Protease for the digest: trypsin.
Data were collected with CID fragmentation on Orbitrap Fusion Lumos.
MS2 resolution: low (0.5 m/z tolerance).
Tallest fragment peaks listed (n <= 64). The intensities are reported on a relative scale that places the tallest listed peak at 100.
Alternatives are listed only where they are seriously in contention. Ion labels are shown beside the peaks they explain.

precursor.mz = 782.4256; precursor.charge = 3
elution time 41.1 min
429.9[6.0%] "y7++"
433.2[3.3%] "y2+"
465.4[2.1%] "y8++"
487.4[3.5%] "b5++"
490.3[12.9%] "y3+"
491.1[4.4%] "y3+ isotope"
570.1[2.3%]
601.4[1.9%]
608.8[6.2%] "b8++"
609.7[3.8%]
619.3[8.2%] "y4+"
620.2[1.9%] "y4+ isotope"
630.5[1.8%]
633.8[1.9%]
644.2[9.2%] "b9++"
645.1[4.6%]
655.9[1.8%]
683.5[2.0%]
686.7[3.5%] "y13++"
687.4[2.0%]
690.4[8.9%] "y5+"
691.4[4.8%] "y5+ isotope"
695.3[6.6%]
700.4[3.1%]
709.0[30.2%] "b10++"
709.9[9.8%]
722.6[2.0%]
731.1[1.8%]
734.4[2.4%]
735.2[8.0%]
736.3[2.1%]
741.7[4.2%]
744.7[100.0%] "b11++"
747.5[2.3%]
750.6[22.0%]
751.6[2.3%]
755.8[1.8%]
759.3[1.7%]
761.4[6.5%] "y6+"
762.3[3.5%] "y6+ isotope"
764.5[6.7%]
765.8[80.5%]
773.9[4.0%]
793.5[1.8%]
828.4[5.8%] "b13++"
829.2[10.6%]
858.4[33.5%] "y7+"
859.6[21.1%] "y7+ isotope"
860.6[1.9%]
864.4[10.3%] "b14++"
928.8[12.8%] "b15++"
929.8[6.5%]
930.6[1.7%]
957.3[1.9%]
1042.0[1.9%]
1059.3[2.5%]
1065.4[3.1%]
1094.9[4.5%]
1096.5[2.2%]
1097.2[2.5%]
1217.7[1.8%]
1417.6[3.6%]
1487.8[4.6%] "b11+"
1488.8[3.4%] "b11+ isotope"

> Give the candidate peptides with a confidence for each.
[+229.1629]-K[+229.1629]EAGEGGEAEAPAAEGGK[+229.1629] (prob. 0.99)

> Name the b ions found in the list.
b5, b8, b9, b10, b11, b13, b14 and b15.

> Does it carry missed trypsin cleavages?
Yes: after K1 (1 in all).

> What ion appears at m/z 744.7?
Ion: b11++. m/z: 744.7. Corresponds to the first 11 residues (KEAGEGGEAEA), charge 2+.

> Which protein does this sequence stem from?
Myristoylated alanine-rich C-kinase substrate (MARCKS, P29966), residues 176 to 193.